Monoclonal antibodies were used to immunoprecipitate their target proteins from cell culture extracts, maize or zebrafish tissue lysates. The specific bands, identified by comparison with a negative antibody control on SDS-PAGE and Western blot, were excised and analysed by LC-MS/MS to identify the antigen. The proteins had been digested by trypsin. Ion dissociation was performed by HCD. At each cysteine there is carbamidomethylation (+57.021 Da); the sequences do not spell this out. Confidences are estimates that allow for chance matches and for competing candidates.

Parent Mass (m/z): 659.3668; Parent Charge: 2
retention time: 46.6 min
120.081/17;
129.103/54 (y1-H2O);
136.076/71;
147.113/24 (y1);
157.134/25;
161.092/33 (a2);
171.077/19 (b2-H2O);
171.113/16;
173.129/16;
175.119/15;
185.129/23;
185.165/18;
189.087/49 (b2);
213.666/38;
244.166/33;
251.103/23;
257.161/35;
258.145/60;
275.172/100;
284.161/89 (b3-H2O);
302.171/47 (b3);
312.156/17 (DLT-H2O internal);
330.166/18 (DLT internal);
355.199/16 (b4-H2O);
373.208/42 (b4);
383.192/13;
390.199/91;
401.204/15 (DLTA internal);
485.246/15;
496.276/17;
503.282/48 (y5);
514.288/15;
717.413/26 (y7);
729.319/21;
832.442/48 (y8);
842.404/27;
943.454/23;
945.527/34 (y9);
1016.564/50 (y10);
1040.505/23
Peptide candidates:
#1 STLALDLTAGLDK [0.45]
#2 STLLADLTAGLDK [0.30]
These differ by one swap of neighbours.
Looks chimeric with: YDPTIEDFYR/2 at m/z 659.80, with y1 175.12, y5 729.32, y6 842.40, y7 943.45, y8 1040.51